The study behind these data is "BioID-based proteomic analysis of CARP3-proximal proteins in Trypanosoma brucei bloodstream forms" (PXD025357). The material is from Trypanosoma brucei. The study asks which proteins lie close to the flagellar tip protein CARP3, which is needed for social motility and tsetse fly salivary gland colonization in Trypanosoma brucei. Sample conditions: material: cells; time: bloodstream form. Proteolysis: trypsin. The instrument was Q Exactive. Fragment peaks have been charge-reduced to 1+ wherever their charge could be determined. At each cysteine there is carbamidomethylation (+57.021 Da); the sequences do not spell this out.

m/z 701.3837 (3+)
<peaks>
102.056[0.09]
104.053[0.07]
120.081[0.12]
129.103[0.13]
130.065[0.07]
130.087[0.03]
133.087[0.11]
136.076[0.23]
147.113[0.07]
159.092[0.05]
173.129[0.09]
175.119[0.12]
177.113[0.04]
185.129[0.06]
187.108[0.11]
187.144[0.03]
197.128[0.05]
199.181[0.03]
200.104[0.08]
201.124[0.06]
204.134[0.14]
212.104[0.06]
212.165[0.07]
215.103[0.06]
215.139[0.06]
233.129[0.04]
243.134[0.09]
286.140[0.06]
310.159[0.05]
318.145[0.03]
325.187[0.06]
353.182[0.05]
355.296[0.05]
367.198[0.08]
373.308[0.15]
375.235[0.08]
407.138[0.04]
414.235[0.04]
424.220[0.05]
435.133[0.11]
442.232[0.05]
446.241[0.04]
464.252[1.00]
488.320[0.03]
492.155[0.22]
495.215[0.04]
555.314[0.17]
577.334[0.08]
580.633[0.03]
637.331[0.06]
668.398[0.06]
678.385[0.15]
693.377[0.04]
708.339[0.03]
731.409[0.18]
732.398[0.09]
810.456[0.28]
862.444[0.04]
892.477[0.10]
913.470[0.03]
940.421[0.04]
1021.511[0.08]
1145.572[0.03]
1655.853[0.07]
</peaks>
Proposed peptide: AGALELIAGTALEDVTIPYGK, almost certain
Calculated mass: 2101.1307 Da
Mass error: -0.7 ppm
From protein: Carnitine O-acetyltransferase, mitochondrial (Tb03.28C22.510, Q57WC6)
Residues: 379-399
Neutral mass: 2101.129 Da
Fragment ions:
147.113 → y1+
204.134 → y2+
367.198 → y3+
464.252 → y4+
577.334 → y5+
678.385 → y6+
892.477 → y8+
200.104 → b3+
442.232 → b5+
555.314 → b6+
668.398 → b7+
129.103 → y1-H2O+
130.087 → y1-NH3+
187.108 → y2-NH3+
446.241 → y4-H2O+
424.220 → b5-H2O+
414.235 → a5+
173.129 → VT-CO internal
185.129 → AL internal
187.144 → TI-CO internal
197.128 → TI-H2O internal
201.124 → VT internal
215.103 → DV internal
215.139 → TI internal
243.134 → LE internal
318.145 → PYG internal
102.056 → imm(E)
136.076 → imm(Y)